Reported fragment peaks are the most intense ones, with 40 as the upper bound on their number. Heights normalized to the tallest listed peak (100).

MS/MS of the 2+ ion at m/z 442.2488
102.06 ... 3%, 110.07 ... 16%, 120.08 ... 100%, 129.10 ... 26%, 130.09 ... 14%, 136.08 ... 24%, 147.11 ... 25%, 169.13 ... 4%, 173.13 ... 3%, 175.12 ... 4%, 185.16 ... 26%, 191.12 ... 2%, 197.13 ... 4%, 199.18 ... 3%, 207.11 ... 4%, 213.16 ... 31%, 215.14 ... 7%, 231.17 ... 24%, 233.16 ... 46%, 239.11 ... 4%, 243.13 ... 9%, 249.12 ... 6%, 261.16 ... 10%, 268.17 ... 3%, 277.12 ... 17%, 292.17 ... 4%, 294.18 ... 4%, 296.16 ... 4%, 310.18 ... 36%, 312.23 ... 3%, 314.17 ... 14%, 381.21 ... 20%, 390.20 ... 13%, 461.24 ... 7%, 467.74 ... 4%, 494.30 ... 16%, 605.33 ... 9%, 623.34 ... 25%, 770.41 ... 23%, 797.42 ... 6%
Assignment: LFELAYK
Estimated probability: 99%
Modified residues: none | Calculated mass: 882.4851 Da | Precursor mass error: -2.3 ppm | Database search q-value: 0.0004 | Source protein: Heat shock 70 kDa protein cognate 5 (Hsc70-5, P29845) | Observed mass: 882.483 Da | Order not shown by the fragments: none
Matched peaks:
102.06: E immonium
120.08: F immonium
129.10: y1-H2O
130.09: y1-NH3
136.08: Y immonium
147.11: y1
215.14: int EL-CO
233.16: a2
243.13: int EL
249.12: int FE-CO
261.16: b2
277.12: int FE
292.17: y2-H2O
296.16: int ELA-H2O
310.18: y2
314.17: int ELA
381.21: y3
390.20: b3
461.24: int FELA
494.30: y4
605.33: y5-H2O
623.34: y5
770.41: y6

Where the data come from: Species of origin: Drosophila melanogaster. The protease used was trypsin. Mass spectrometer Q Exactive, fragmentation HCD.